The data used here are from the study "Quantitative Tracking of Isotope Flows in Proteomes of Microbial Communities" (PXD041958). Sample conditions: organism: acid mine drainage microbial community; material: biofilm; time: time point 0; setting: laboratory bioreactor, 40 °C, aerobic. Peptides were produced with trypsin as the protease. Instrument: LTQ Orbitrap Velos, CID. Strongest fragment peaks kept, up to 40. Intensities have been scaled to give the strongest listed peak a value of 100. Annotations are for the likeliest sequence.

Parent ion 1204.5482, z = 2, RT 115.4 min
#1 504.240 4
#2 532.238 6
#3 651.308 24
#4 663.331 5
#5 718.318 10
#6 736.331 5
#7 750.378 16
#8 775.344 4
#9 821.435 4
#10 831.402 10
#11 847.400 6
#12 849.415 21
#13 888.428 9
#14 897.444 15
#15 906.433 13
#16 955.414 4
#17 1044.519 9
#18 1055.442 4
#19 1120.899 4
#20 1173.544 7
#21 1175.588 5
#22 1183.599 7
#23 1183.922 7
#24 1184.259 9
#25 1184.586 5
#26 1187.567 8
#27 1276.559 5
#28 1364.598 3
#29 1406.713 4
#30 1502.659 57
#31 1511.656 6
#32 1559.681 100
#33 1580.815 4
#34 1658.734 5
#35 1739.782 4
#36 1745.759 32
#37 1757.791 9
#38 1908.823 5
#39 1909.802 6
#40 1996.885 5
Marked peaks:
- 504.240: y4
- 651.308: y5 +F
- 750.378: y6 +V
- 897.444: y7 +F
- 1044.519: y8 +F
- 1173.544: y9 +E
- 1276.559: y10 +C
- 1502.659: y12 +PE
- 1559.681: y13 +G
- 1745.759: y14 +W
- 1908.823: y15 +Y
- 663.331: b6
- 849.415: b7 +W
- 906.433: b8 +G
- 1364.598: b12
- 1511.656: b13 +F
- 1658.734: b14 +F
- 1757.791: b15 +V
- 831.402: b7-18
- 888.428: b8-18
- 1739.782: b15-18
Hits:
1) IADLSYWGPECEFFVFDDVR [confident, 99%]
Modified residues: none
Calculated monoisotopic mass: 2407.0831 Da
Precursor mass error: -0.5 ppm
Intensity explained: 77%
Bonds covered: 11 of 19
Measured neutral mass: 2407.082 Da